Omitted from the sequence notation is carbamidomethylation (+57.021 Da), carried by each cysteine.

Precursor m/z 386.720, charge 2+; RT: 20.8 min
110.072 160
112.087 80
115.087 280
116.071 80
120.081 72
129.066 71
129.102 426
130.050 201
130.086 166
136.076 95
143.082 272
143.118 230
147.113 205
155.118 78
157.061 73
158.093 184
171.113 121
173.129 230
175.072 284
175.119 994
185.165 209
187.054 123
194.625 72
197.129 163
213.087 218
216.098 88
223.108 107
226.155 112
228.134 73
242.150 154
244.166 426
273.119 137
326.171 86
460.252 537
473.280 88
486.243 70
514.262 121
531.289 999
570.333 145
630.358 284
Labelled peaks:
m/z 112.087: imm. R-NH3
m/z 115.087: a2
m/z 129.066: internal AG
m/z 143.082: b2
m/z 143.118: internal AV-CO
m/z 158.093: y1-NH3
m/z 171.113: internal AV
m/z 175.119: y1
m/z 228.134: internal VAG
m/z 242.150: b3
m/z 273.119: y2-NH3
m/z 460.252: y4
m/z 514.262: y5-NH3
m/z 531.289: y5
m/z 630.358: y6
Putative peptide: AAVAGLDR [confident, 98%]
Bond coverage: 4 of 7
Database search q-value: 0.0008
Protein match: Trifunctional purine biosynthetic protein adenosine-3 (Gart, Q64737)
Organism: Mus musculus
Observed mass: 771.425 Da

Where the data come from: Sample source (organism): Mus musculus. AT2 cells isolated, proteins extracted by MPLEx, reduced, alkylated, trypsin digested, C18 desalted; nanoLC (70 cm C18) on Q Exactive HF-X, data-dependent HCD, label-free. Sample details: strain: C57BL/6J; material: isolated lung alveolar type 2 cells; genotype: wild type (WT/CreERT). Digested with trypsin. Which fragmentation method? HCD.